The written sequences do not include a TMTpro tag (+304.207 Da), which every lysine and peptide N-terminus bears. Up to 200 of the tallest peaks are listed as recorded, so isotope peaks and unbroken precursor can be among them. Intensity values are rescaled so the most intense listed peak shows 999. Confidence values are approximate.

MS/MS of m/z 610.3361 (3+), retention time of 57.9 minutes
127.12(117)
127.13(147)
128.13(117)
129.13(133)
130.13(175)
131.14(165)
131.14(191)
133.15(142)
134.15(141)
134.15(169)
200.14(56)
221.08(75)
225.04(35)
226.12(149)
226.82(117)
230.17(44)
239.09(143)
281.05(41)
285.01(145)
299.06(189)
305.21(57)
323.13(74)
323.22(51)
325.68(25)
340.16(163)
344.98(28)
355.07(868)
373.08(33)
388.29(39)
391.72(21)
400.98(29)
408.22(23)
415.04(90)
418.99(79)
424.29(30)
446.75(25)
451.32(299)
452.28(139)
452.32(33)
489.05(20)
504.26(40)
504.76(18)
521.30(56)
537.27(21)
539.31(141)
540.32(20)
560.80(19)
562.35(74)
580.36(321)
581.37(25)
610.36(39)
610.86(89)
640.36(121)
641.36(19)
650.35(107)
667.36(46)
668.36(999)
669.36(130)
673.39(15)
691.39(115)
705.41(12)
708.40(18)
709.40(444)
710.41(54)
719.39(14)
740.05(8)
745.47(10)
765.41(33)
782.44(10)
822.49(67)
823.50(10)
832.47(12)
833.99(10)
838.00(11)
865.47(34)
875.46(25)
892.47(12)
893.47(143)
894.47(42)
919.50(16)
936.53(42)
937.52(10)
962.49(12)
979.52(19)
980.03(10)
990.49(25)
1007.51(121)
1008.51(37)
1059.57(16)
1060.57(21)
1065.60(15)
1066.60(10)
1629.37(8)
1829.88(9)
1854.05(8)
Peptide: FSEPQNIEEK
Conf.: almost certain
Formula: C69[13C]14H131N15[15N]4O26 | Mass error: +0.1 ppm | Share of listed intensity explained: 67% | Bond coverage: 9 of 9 | From protein: Predicted permease YjgP/YjgQ family (Bd2471, Q6MKD0) | Protein positions: 239-248 | Organism: Bdellovibrio bacteriovorus | Measured neutral mass: 1827.986 Da | Residues the ladder does not order: none
Peaks accounted for: y1 (451.32), y2 (580.36), y3 (709.40), y4 (822.49), y5 (936.53), b1 (452.28), b2 (539.31), b3 (668.36), b4 (765.41), b5 (893.47), b6 (1007.51), y2-H2O (562.35), y3-H2O (691.39), y5-NH3 (919.50), b2-H2O (521.30), b3-H2O (650.35), b5-H2O (875.46), b6-NH3 (990.49), a1 (424.29), a3 (640.36), a5 (865.47), a6 (979.52), int. PQ (226.12), int. PQN (340.16), tag ion (305.21), tag reporter (127.12), tag reporter (127.13), tag reporter (128.13), tag reporter (129.13), tag reporter (130.13), tag reporter (131.14), tag reporter (131.14), tag reporter (133.15), tag reporter (134.15), tag reporter (134.15), y1 M+1 (452.32), b2 M+1 (540.32), y2 M+1 (581.37), a3 M+1 (641.36), b3 M+1 (669.36), y3 M+1 (710.41), y4 M+1 (823.50), b5 M+1 (894.47), b6 M+1 (1008.51)

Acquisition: Organism: Bdellovibrio bacteriovorus HD100. Recorded for this sample: strain: HD100 and K-12 MG1655; material: cell pellet; genotype: wild type; medium: Ca/HEPES buffer. The protease used was trypsin. Instrument | Orbitrap Fusion Lumos.